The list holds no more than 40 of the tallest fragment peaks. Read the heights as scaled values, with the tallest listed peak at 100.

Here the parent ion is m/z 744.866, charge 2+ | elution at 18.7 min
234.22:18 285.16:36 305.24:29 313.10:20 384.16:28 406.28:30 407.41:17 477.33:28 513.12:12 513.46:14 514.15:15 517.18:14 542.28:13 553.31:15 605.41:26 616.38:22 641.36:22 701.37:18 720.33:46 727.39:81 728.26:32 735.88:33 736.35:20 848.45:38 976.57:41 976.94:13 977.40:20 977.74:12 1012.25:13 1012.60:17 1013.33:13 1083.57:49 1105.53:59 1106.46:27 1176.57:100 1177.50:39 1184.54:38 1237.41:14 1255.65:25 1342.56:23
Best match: AAAVAEQQDQATASK
Conf.: 99%
Other candidates: none in contention
PTMs: none; Molecular formula: C60H101N19O25; Theoretical neutral mass: 1487.7216 Da; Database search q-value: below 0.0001; Protein match: Uncharacterized protein (AB1Y20_001093, A0AB34JCY3); Position in protein: 734-748; Precursor neutral mass: 1487.717 Da
Peaks accounted for: 234.22 [y2] | 305.24 [y3] | 313.10 [b4] | 384.16 [b5] | 406.28 [y4] | 477.33 [y5] | 513.46 [b6] | 553.31 [y10 2+] | 605.41 [y6] | 641.36 [b7] | 720.33 [y7] | 735.88 [precursor-H2O 2+] | 848.45 [y8] | 976.57 [y9] | 1012.60 [b10] | 1083.57 [b11] | 1105.53 [y10] | 1106.46 [y10 iso1] | 1176.57 [y11] | 1177.50 [y11 iso1] | 1184.54 [b12] | 1255.65 [b13] | 1342.56 [b14]

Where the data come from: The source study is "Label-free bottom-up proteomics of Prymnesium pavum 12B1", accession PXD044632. The sample was taken from Prymnesium parvum. The sample: strain: 12B1; material: lyophilized cell pellet; extract: tryptic peptides (urea/SDS lysate). Digestion was done with trypsin. Spectra were acquired by CID fragmentation; the instrument was Orbitrap Fusion. Fragment masses are of low resolution, good to about 0.5 m/z.